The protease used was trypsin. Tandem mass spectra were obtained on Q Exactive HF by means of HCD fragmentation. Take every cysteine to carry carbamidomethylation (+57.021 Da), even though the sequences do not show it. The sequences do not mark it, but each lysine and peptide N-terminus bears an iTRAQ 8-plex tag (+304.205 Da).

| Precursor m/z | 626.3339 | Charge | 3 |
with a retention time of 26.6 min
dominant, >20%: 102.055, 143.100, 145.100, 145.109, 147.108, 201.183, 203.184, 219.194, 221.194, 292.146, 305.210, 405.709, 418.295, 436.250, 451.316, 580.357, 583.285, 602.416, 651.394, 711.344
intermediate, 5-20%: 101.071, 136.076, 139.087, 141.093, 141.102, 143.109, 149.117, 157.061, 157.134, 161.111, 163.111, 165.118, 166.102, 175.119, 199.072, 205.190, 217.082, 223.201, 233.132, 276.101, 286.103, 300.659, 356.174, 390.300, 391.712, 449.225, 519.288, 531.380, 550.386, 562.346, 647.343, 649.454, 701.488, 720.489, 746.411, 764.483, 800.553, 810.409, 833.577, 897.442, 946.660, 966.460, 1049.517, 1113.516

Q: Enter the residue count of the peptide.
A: Peptide length = 11 residues.

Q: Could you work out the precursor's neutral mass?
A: 1875.980 Da, from (m/z − 1.00728) × 3.

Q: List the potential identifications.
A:
- MM[Oxidation]QVSSELAEK - 0.98

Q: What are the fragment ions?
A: immonium Q = 101.071; immonium E = 102.055; intact tag = 305.210; b1 = 436.250; y1 = 451.316; b2-CH4SO = 519.288; y2-H2O = 562.346; y2 = 580.357; b2 = 583.285; b3-CH4SO = 647.343; y3 = 651.394; b3 = 711.344; b4-CH4SO = 746.411; y4 = 764.483; b4 = 810.409; b5 = 897.442; b6-H2O = 966.460; b7-CH4SO = 1049.517; b7 = 1113.516

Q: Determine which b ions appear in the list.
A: b1, b2, b3, b4, b5 and b7.